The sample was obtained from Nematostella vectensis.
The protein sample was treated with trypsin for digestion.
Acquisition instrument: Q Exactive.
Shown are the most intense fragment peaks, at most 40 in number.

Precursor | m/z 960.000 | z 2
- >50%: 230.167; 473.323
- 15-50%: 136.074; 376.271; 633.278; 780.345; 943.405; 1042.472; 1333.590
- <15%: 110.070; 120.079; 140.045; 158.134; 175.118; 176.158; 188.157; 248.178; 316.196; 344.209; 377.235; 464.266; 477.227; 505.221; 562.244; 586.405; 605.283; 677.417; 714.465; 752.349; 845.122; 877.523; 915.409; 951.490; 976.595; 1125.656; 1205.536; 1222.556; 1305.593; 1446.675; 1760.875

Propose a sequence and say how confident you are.
(tmt)-N(deam)C(cam)GAFYVYQLPK(tmt), almost certain

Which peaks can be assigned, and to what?
120.079  Imm-F
136.074  Imm-Y
230.167  tag ion
376.271  y(1)
473.323  y(2)
477.227  a(2)
505.221  b(2)
562.244  b(3)
586.405  y(3)
605.283  a(4)
633.278  b(4)
714.465  y(4)
752.349  a(5)
780.345  b(5)
877.523  y(5)
915.409  a(6)
943.405  b(6)
951.490  p-NH3(2+)
976.595  y(6)
1042.472  b(7)
1205.536  b(8)
1305.593  a(9)
1333.590  b(9)
1446.675  b(10)

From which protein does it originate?
UMOD/GP2/OIT3-like D8C domain-containing protein (NEMVEDRAFT_v1g239786, A7RPI5), residues 144 to 155; it is shared, with other genes numbering 6.

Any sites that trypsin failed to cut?
No missed sites.

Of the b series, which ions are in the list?
b2, b3, b4, b5, b6, b7, b8, b9 and b10.

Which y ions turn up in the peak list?
y1, y2, y3, y4, y5 and y6.